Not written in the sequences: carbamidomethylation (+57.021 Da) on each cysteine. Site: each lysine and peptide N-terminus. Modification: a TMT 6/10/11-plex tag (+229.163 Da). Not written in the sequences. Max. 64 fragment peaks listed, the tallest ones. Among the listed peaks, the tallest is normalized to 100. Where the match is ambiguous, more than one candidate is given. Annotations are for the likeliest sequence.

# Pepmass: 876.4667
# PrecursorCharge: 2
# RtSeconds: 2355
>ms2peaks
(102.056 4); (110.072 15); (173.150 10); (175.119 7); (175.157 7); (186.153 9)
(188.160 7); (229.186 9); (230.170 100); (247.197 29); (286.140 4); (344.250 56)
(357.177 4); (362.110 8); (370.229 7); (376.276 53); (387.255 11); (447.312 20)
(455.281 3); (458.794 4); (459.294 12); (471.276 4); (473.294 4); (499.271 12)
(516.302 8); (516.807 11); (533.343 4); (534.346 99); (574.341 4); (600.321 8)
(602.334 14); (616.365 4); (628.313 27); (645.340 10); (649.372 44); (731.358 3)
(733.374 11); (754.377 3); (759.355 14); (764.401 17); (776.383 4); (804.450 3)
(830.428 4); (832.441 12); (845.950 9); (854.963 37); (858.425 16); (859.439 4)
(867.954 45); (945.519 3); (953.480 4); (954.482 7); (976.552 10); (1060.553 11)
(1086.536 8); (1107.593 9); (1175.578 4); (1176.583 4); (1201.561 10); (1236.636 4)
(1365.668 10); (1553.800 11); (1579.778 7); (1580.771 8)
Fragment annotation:
376.276	y1 +K
447.312	y2 +A
534.346	y3 +S
649.372	y4 +D
764.401	y5 +D
976.552	y7 +VL
1107.593	y8 +M
1236.636	y9 +E
1365.668	y10 +E
387.255	b1 +R[+0.9840]
516.302	b2 +E
645.340	b3 +E
776.383	b4 +M
499.271	b2-NH3
628.313	b3-NH3
759.355	b4-NH3
858.425	b5-NH3
1086.536	b7-NH3
1201.561	b8-NH3
867.954	prec-NH3 2+
102.056	imm E
230.170	whole tag
Possible identities:
* R[+0.9840]EEMVLDDSAK, fairly high, 90%
Modified residues: citrullination on R1 | Chemical formula: C68[13C]8H128N16[15N]2O26S | Error: +0.7 ppm | Protein: Sarcoplasmic/endoplasmic reticulum calcium ATPase 1 (Atp2a1, Q8R429) | Residues: 573-583 | Organism: Mus musculus | Stretches of unproven order: V5-L6

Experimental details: The biological material was derived from Mus musculus. Experimental condition: strain: C57BL/6 background; material: tibialis anterior muscle; health: mixed: healthy and Duchenne muscular dystrophy models; time: 80 weeks of age; multiplexed genotypes: wild type, mdx, mdx52 (3 mice each); fraction: IEF fraction 10. The protease here was trypsin. Fragmentation: HCD; instrument: Q Exactive.